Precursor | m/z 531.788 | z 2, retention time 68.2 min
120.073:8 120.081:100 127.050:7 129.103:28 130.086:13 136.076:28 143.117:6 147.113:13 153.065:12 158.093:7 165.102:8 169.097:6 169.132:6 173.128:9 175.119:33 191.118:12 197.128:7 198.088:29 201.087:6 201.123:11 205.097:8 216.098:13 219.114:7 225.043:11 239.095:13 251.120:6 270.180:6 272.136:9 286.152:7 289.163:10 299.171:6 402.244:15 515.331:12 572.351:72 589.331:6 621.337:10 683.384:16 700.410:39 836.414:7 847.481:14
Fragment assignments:
imm. F: 120.08
y5: 572.35
y6: 700.41
y1: 175.12
b3-H2O: 198.09
y6-NH3: 683.38
y3: 402.24
y7: 847.48
b3: 216.10
int. AF-CO: 191.12
y4: 515.33
y2: 289.16
y2-NH3: 272.14
y1-NH3: 158.09
int. AF: 219.11
b2-H2O: 127.05
int. QGL: 299.17
First choice: GSAFQGLLNR
Chance of being right: 99%
Modifications: none
Formula: C46H75N15O14
Cleavages seen: 7 of 9
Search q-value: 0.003
Precursor neutral mass: 1061.561 Da
Order not shown by the fragments: G1-A3

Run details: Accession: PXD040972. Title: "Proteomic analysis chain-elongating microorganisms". Experimental condition: organism: Clostridium kluyveri-dominated enrichment culture; material: cell pellet; medium: mineral medium. Digestion enzyme: trypsin. For these measurements the instrument was Q Exactive and fragmentation was done by HCD.